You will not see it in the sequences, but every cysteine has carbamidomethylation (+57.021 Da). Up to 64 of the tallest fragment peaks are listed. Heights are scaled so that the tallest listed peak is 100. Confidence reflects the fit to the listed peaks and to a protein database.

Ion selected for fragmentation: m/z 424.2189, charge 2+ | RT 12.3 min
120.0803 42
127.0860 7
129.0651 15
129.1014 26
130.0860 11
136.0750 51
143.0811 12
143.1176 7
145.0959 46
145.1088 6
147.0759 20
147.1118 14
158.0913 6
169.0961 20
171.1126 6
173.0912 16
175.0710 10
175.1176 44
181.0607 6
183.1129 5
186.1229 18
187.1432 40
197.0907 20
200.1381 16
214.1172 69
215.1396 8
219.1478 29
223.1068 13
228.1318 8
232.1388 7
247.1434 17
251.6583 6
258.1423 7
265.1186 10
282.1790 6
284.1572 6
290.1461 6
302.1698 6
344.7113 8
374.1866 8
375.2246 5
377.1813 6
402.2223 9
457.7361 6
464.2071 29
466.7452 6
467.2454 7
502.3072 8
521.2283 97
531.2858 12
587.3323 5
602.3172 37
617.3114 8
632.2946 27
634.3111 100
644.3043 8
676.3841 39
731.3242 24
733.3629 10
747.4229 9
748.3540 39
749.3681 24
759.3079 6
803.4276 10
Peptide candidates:
1) VNLGSSDR: 99%
Theoretical neutral mass: 846.4195 Da
Backbone bonds with an ion: 6 of 7
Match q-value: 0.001
Source protein: Nuclear RNAi defective-3 protein (nrde-3, Q21691)
Taxon: Caenorhabditis elegans
Stretches of unproven order: none
Peak identities:
- 158.09: y1-17
- 175.12: y1
- 186.12: a2
- 197.09: b2-17
- 214.12: b2
- 258.14: int. LGS
- 290.15: y2
- 464.21: y4
- 521.23: y5
- 634.31: y6
- 731.32: y7-17
- 748.35: y7

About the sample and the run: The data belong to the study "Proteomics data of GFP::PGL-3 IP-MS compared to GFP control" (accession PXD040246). The analysed material came from Caenorhabditis elegans. Cleavage enzyme: trypsin. Run on Orbitrap Exploris 480, fragmented with HCD.